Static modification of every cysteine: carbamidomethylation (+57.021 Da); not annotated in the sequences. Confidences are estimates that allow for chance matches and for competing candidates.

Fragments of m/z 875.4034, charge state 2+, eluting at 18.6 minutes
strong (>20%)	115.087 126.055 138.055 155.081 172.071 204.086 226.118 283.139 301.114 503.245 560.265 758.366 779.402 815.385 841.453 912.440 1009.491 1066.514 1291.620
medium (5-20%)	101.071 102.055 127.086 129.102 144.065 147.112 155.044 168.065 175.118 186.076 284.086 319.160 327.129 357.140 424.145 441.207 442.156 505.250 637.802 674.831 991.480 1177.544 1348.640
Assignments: {"101.07": "imm. Q", "102.06": "imm. E", "127.09": "GP-CO internal", "129.10": "y1-H2O+", "147.11": "y1+", "155.04": "b2-NH3+", "155.08": "GP internal", "172.07": "b2+", "226.12": "PQ internal", "283.14": "GPQ internal", "284.09": "b3-NH3+", "301.11": "b3+", "319.16": "y3+", "357.14": "PSGD internal", "442.16": "b5-NH3+", "503.25": "y5+", "505.25": "y11++", "560.27": "y6+", "637.80": "y14-NH3++", "674.83": "y15++", "758.37": "y8+", "815.39": "y9+", "912.44": "y10+", "991.48": "y11-H2O+", "1009.49": "y11+", "1066.51": "y12+", "1177.54": "y13-NH3+", "1291.62": "y14+", "1348.64": "y15+"}
What it could be: {"NGETGPQGPPGPTGPSGDK": "firm"}
Modifications: none
Elemental formula: C72H112N22O29
Calculated mass: 1748.7966 Da
Precursor mass error: -2.5 ppm
Matched intensity: 77%
Cleavages seen: 13 of 18
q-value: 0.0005
Source protein: Collagen type III alpha 1 chain (COL3A1, A0A9L0T3T3)
Residues: 608-626
Taxon: Equus caballus

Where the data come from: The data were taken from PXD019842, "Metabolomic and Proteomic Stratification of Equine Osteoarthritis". The sample was taken from Equus caballus. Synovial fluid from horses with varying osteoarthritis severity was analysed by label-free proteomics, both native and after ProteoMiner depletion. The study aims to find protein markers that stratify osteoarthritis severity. Sample conditions: material: synovial fluid; extract: ProteoMiner depleted. enzyme=trypsin. Run on Q Exactive.